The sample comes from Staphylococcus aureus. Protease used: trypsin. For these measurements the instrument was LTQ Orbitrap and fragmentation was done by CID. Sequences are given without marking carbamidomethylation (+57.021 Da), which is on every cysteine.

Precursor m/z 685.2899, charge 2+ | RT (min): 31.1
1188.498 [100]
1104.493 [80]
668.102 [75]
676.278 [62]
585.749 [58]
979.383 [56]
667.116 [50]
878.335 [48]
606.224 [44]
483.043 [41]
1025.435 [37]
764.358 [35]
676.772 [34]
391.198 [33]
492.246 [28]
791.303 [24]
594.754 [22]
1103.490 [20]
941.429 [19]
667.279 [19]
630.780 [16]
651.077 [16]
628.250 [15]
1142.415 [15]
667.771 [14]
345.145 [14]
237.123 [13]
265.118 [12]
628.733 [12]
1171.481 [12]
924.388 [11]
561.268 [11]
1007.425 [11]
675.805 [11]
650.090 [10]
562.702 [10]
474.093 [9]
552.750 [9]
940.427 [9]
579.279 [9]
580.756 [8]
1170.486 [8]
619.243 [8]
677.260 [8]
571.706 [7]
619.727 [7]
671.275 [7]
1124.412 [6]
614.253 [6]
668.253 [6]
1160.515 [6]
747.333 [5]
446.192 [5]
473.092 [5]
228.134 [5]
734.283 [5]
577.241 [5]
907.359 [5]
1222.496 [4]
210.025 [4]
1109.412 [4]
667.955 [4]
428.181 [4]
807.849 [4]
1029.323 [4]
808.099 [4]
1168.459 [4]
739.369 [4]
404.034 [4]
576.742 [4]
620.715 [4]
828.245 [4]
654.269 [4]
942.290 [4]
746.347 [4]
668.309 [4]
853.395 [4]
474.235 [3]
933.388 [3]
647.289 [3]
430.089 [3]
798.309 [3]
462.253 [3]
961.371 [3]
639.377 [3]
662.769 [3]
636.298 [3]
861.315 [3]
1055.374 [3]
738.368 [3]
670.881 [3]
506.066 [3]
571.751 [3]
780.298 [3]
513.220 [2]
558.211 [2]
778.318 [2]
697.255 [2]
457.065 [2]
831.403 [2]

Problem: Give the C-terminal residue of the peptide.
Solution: Tyrosine, written Y.

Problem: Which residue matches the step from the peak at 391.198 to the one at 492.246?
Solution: The gap comes to 101.048. The residue that fits is threonine (T), residue mass 101.048.

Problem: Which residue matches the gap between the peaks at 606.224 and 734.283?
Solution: That is a gap of 128.059, so it matches glutamine (Q) (residue mass 128.059).

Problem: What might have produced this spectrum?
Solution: NLYTSGQCTYY
Certainty: 99%
Competing matches: none

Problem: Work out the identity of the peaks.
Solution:
228.134: b2
237.123: YT-CO internal
265.118: YT internal
345.145: y2
391.198: b3
428.181: y3-H2O
446.192: y3
474.235: b4-H2O
492.246: b4
561.268: b5-H2O
579.279: b5
606.224: y4
636.298: b6
676.278: precursor-H2O++
676.772: precursor-NH3++
734.283: y5
746.347: b7-H2O
747.333: b7-NH3
764.358: b7
791.303: y6
861.315: y7-NH3
878.335: y7
907.359: b8-NH3
924.388: b8
961.371: y8-H2O
979.383: y8
1007.425: b9-H2O
1025.435: b9
1170.486: b10-H2O
1171.481: b10-NH3
1188.498: b10

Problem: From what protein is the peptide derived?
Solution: Staphylococcal secretory antigen ssaA2 (ssaA2, Q99RX4), residues 164 to 174; the same sequence is also encoded elsewhere (other genes: 1).

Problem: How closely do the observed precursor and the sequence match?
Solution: theoretical_mz=685.2901; error=-0.3 ppm.